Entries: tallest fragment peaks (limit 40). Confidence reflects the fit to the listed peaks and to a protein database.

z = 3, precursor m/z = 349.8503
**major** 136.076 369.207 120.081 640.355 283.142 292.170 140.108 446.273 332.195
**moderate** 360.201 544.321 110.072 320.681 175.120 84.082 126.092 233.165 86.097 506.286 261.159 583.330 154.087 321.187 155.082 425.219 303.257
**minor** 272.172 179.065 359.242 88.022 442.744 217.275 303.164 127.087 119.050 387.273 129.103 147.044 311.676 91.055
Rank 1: YFPGHSK(+56.03)R - probable
Mods: propionylation on K7
Chemical formula: C49H70N14O12
Monoisotopic mass: 1046.5298 Da
Precursor error: -0.7 ppm
Matched intensity: 66%
Fragment assignments:
110.072  imm(H)
120.081  imm(F)
127.087  internal PG-CO
136.076  imm(Y)
155.082  internal PG
175.120  y1
283.142  a2
292.170  y4++
311.676  y5-H2O++
320.681  y5++
359.242  y2
360.201  y6-H2O++
369.207  y6++
442.744  y7++
446.273  y3
583.330  y4
640.355  y5

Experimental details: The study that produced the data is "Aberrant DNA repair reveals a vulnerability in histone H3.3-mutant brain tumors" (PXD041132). The sample analysed here came from Homo sapiens. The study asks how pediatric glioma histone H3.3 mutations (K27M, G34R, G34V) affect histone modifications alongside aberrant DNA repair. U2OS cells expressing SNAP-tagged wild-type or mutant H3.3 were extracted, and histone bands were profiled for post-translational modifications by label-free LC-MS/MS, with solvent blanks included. Sample details: strain: U2OS; material: cells (histone gel bands from total extract). Protein cleavage by trypsin. Spectra were recorded on Q Exactive HF using HCD fragmentation.